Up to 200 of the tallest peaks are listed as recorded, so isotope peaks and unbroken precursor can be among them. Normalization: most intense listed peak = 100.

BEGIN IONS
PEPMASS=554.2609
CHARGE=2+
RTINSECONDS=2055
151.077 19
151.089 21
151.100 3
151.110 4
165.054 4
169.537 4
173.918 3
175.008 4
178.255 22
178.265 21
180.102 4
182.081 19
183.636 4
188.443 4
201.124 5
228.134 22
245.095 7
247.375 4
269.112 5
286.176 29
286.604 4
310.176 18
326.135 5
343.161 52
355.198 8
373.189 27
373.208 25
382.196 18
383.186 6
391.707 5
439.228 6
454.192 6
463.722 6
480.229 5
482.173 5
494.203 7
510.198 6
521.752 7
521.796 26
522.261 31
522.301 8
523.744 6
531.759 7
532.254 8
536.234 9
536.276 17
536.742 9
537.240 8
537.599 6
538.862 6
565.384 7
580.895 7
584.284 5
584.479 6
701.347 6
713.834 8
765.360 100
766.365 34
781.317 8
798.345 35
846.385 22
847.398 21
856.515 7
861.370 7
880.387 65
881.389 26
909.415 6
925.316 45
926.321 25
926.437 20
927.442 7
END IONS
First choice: LNDPNPM[Oxidation]KY 95%
Mods: oxidation on M7
Molecular formula: C48H74N12O16S
Calculated monoisotopic mass: 1106.5066 Da
Mass error: +0.5 ppm
Share of listed intensity explained: 48%
Backbone bonds with an ion: 4 of 8
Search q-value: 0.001
Protein: LIM and calponin homology domains-containing protein 1 (LIMCH1, Q9UPQ0)
Peak annotations:
182.081 → y1
310.176 → y2
765.360 → y6
383.186 → y6^2
880.387 → y7
228.134 → b2
343.161 → b3
798.345 → b7
926.437 → b8
463.722 → b8^2
326.135 → b3-17
781.317 → b7-17
909.415 → b8-17
522.261 → p-64^2
245.095 → int. PM[Oxidation]
373.189 → int. PM[Oxidation]K
584.284 → int. PNPM[Oxidation]K
766.365 → y6 M+1
881.389 → y7 M+1
927.442 → b8 M+1

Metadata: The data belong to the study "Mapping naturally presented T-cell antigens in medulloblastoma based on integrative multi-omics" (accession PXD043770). The sample originates from Homo sapiens. Sample details: material: brain tumor tissue; clinical group: medulloblastoma; extract: HLA class I immunoprecipitation (W6/32). Protease: none. Recorded with CID fragmentation (instrument: Orbitrap Fusion Lumos).